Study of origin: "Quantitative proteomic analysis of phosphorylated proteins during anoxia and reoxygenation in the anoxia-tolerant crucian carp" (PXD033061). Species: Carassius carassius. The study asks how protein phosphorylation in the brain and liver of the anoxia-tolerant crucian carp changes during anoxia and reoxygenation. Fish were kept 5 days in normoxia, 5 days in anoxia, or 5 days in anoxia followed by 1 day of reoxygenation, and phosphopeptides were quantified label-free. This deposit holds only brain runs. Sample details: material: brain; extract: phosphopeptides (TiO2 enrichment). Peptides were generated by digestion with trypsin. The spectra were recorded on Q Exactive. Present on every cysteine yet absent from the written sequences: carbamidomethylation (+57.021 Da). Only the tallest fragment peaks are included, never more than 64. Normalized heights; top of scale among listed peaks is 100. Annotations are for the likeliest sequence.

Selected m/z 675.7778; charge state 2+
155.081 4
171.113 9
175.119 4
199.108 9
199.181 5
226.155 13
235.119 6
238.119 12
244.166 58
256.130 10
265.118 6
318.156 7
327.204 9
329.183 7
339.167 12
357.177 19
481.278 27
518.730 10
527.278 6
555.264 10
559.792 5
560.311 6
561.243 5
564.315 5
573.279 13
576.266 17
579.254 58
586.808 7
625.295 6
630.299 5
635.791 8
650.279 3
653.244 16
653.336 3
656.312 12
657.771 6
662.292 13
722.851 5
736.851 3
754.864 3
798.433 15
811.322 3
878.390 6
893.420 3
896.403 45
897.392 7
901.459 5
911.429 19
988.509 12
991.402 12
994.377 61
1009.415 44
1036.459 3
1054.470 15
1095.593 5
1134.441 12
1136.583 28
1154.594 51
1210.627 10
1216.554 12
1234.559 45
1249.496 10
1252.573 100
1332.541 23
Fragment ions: 244.166 [y2 +PK], 579.254 [y5 +PGT[Phospho]], 994.377 [y8 +PHT[Phospho]], 1249.496 [y11 +PGT], 199.108 [b2 +TP], 256.130 [b3 +G], 357.177 [b4 +T], 226.155 [y2-H2O], 327.204 [y3-H3PO4], 481.278 [y5-H3PO4], 561.243 [y5-H2O], 662.292 [y6-H3PO4], 896.403 [y8-H3PO4], 1054.470 [y10-H3PO4], 1134.441 [y10-H2O], 576.266 [y11-H3PO4^2], 238.119 [b3-H2O], 339.167 [b4-H2O], 573.279 [b6-H2O], 1009.415 [b10-H3PO4], 171.113 [a2], 329.183 [a4], 155.081 [int. PG], 235.119 [int. PH]
Peptide: TPGTPHT[Phospho]PGT[Phospho]PK 0.99
Chemical formula: C52H85N15O23P2 | Error: -0.6 ppm | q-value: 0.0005 | Measured neutral mass: 1349.541 Da